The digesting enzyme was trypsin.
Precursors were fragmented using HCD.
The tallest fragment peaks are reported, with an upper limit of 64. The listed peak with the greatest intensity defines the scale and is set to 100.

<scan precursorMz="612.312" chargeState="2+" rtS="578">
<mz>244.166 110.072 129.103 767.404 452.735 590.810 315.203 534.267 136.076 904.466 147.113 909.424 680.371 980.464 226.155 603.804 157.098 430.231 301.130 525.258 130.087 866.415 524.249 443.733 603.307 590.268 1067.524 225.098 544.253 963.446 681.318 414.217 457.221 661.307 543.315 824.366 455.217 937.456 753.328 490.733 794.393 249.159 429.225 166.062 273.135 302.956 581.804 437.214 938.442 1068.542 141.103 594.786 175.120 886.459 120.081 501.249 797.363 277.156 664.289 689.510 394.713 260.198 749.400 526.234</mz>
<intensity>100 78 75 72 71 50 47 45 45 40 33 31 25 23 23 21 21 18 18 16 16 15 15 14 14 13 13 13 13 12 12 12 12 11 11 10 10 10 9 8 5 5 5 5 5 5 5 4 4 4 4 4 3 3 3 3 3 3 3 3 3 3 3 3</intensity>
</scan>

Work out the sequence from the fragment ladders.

Precursor (2+) at m/z 612.312: neutral mass 1222.609 Da.

y ladder, read from the C-terminal end, beginning with water plus a proton (19.018):
y1 147.113: +128.095 = K
y2 244.166: +97.053 = P
y3 315.203: +71.037 = A
y4 430.231: +115.028 = D
y5 543.315: +113.084 = L/I
y6 680.371: +137.056 = H
y7 767.404: +87.033 = S
y8 904.466: +137.062 = H
y9 1067.524: +163.058 = Y
From the last y ion up to MH+: 156.09 = a gap consistent with R, or G + V

b series, N-terminal end first, starting from the mass of a proton (1.007):
b 157.098: +156.091 = a gap consistent with R, or G + V
b 457.221: +300.123 = a gap consistent with H + Y, or N + W
b 544.253: +87.032 = S
b 681.318: +137.065 = H
b 794.393: +113.075 = L/I
b 909.424: +115.031 = D
b 980.464: +71.040 = A
From the final b ion to the whole peptide (MH+ minus water): 225.14 = a gap consistent with K + P

These steps get as far as [156.091]YHSHLDAPK, leaving the gaps open. Mass does not tell L from I, so L stands for either.

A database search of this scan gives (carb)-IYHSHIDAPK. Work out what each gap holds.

156.091 = (carb)-I (calculated 156.090)
Its calculated mass is 1222.609 Da, and the precursor gives 1222.609.

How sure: 99%
Fragment matches: 147.113 is y1; 244.166 is y2; 315.203 is y3; 430.231 is y4; 543.315 is y5; 680.371 is y6; 767.404 is y7; 904.466 is y8; 452.735 is y8++; 1067.524 is y9; 534.267 is y9++; 157.098 is b1; 457.221 is b3; 544.253 is b4; 681.318 is b5; 794.393 is b6; 909.424 is b7; 455.217 is b7++; 980.464 is b8; 490.733 is b8++; 130.087 is y1-NH3; 226.155 is y2-H2O; 749.400 is y7-H2O; 886.459 is y8-H2O; 443.733 is y8-H2O++; 525.258 is y9-H2O++; 129.103 is a1; 429.225 is a3; 603.307 is prec-H2O++; 603.804 is prec-NH3++; 225.098 is int HS; 273.135 is int YH-CO; 301.130 is int YH; 437.214 is int HIDA; 110.072 is immonium H; 136.076 is immonium Y